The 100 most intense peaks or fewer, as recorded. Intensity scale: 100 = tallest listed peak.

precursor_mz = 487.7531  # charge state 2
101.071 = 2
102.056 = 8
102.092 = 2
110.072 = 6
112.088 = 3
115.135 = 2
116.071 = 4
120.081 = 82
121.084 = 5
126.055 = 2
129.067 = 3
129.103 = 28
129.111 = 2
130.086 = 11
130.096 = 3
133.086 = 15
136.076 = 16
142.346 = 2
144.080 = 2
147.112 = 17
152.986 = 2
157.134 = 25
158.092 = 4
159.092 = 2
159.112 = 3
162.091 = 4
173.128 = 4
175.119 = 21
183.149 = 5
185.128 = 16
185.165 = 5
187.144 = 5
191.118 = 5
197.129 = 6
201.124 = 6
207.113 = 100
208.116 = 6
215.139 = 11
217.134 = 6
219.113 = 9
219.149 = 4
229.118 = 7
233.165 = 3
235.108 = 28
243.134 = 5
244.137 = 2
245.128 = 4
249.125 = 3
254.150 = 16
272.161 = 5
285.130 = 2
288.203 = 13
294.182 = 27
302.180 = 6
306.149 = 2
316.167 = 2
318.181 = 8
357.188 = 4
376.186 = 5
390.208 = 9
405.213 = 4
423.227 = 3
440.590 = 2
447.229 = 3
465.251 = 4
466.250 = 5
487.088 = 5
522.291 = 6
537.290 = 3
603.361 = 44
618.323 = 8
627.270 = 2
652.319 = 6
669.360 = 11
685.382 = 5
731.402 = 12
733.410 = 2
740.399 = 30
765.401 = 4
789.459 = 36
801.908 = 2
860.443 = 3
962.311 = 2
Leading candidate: SFAFVEFK, probability 99%
Modifications: none
Monoisotopic mass: 973.4909 Da
Mass error: +0.7 ppm
Explained intensity: 51%
Cleavages seen: 6 of 7
Species: Trypanosoma brucei
Stretches of unproven order: S1-F2
Annotated peaks: immonium E = 102.056 | immonium F = 120.081 | immonium F isotope = 121.084 | y1-H2O = 129.103 | y1-NH3 = 130.086 | y1 = 147.112 | int(FA-CO) = 191.118 | int(VE-CO) = 201.124 | a2 = 207.113 | a2 isotope = 208.116 | int(FA) = 219.113 | int(VE) = 229.118 | b2 = 235.108 | y2 = 294.182 | b3 = 306.149 | int(AFV) = 318.181 | int(FVE) = 376.186 | y3-H2O = 405.213 | y3 = 423.227 | int(FAFV) = 465.251 | y4 = 522.291 | y5 = 669.360 | y6 = 740.399

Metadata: The sample originates from Trypanosoma brucei. The sample: material: cells; time: bloodstream form. The protease here was trypsin. For these measurements the instrument was Q Exactive. Fragment m/z values are singly charged equivalents where a charge could be assigned, and as recorded otherwise.